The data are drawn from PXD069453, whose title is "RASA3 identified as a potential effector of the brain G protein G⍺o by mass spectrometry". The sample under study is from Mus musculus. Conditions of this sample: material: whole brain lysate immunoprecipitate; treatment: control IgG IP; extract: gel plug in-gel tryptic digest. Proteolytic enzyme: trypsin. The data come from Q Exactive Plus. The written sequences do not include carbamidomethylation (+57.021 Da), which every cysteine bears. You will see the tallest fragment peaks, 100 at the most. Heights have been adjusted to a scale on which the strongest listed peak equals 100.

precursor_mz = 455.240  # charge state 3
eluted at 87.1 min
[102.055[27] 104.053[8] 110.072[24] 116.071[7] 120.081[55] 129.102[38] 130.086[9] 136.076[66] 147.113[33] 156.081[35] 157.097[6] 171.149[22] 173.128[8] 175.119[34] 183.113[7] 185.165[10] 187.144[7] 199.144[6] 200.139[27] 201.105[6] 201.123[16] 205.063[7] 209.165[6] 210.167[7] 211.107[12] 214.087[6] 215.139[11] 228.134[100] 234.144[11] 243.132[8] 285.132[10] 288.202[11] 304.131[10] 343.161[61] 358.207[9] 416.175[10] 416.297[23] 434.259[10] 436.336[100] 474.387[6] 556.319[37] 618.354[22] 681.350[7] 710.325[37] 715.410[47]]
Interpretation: M(+15.99)GVMTLPSDLRK
Confidence: 90%
Also possible: MGVM(+15.99)TLPSDLRK, 10%
The fragments leave the site open.
Formula: C57H102N16O18S2 | Theoretical neutral mass: 1362.6999 Da | Matched intensity: 23% | Cleavages seen: 6 of 11 | Order not fixed by the main ion series: M1-G2, M4-L6, S8-D9, L10-R11
Peak identities (best match): y1 147.113; y3 416.297; y5 618.354; y6 715.410; y6++ 358.207; b2 205.063; b3 304.131; y1-H2O 129.102; y1-NH3 130.086; y3-NH3++ 200.139; imm M 104.053